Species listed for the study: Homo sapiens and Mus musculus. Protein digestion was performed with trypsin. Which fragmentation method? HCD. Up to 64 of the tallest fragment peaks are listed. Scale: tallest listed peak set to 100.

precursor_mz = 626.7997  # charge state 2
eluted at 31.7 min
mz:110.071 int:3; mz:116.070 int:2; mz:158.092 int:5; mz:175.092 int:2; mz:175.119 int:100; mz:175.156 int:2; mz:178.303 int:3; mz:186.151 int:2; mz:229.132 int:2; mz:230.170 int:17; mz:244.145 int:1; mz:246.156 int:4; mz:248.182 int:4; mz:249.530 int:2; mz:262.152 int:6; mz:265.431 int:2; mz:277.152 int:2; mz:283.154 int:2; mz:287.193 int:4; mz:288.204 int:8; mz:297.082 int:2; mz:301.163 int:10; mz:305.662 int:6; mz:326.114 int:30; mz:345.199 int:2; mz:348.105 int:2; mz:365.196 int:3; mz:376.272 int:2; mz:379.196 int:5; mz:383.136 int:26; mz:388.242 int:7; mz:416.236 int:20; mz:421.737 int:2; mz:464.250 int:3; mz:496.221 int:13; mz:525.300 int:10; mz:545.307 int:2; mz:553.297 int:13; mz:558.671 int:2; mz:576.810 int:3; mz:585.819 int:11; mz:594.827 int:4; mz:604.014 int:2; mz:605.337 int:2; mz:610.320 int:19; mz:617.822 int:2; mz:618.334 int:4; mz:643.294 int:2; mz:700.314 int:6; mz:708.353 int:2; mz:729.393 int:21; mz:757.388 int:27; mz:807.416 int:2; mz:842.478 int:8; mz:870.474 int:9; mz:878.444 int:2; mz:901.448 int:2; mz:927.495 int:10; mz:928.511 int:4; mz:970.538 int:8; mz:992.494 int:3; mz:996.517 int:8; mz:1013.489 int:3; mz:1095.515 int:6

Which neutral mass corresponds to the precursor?
By the relation M = (m/z − 1.00728) × 2, M is 1251.585 Da.

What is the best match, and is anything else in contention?
[TMT6plex]-GEHGFIGC[Trioxidation]R (0.90)

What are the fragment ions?
110.071 immonium H; 158.092 y1-NH3; 175.119 y1; 230.170 tag ion; 287.193 b1; 305.662 b4++; 326.114 y2; 379.196 b5++; 383.136 y3; 388.242 a2; 416.236 b2; 464.250 b7++; 496.221 y4; 525.300 a3; 553.297 b3; 610.320 b4; 643.294 y5; 700.314 y6; 729.393 a5; 757.388 b5; 842.478 a6; 870.474 b6; 927.495 b7